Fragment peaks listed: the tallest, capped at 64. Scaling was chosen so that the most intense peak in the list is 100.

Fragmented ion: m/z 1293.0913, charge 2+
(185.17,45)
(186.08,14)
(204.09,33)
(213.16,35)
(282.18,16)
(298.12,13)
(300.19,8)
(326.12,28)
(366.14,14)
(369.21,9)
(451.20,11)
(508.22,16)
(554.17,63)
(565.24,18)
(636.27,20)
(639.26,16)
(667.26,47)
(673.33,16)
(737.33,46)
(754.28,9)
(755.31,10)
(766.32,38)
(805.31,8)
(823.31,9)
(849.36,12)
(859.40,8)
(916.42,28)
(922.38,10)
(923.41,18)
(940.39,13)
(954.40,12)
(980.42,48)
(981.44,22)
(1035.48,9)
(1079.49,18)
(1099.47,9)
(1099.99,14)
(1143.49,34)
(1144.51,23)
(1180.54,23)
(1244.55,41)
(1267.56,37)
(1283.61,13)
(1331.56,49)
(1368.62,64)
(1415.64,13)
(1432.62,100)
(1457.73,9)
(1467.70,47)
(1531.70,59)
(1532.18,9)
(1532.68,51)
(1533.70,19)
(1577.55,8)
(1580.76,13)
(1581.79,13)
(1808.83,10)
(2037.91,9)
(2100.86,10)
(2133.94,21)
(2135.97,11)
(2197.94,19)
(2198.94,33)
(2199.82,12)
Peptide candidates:
  LVSSPC[+125.0477]C[+125.0477]IVTSTYGWTANM[+15.9949]ER via the M+1 peak 0.90
Source protein: Heat shock protein HSP 90-beta (HSP90AB1, P08238)
Location: 584-604
Species: Homo sapiens
Assignments: 1432.62 -> y12 | 1368.62 -> y12-CH4SO | 554.17 -> internal PC[+125.0477]C[+125.0477] | 1531.70 -> y13 | 1331.56 -> y11 | 980.42 -> y8 | 1467.70 -> y13-CH4SO | 667.26 -> internal PC[+125.0477]C[+125.0477]I | 737.33 -> y6 | 185.17 -> a2 | 1244.55 -> y10 | 766.32 -> internal PC[+125.0477]C[+125.0477]IV | 213.16 -> b2 | 1143.49 -> y9 | 2198.94 -> y17 13C | 326.12 -> internal PC[+125.0477] | 916.42 -> y8-CH4SO | 1180.54 -> y10-CH4SO | 2133.94 -> b18 | 636.27 -> y5 | 2197.94 -> y17 | 1079.49 -> y9-CH4SO | 565.24 -> y4 | 923.41 -> y7 | 282.18 -> b3-H2O | 508.22 -> internal TYGW | 940.39 -> b7 | 298.12 -> internal PC[+125.0477]-CO | 451.20 -> y3 | 1808.83 -> y15-CH4SO | 922.38 -> b7-H2O | 2100.86 -> y16 | 1099.47 -> y17 2+ | 1035.48 -> b8-H2O | 369.21 -> b4-H2O | 859.40 -> y7-CH4SO | 300.19 -> b3

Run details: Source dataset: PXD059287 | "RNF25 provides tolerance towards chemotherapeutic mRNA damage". The sample is from Homo sapiens. Experimental condition: strain: HAP1; material: cells; dose: 5 µM; time: 4 hours; extract: diGly (ubiquitin remnant) peptide enrichment. The protease used was trypsin. Note that the data were acquired on Q Exactive Plus with HCD fragmentation.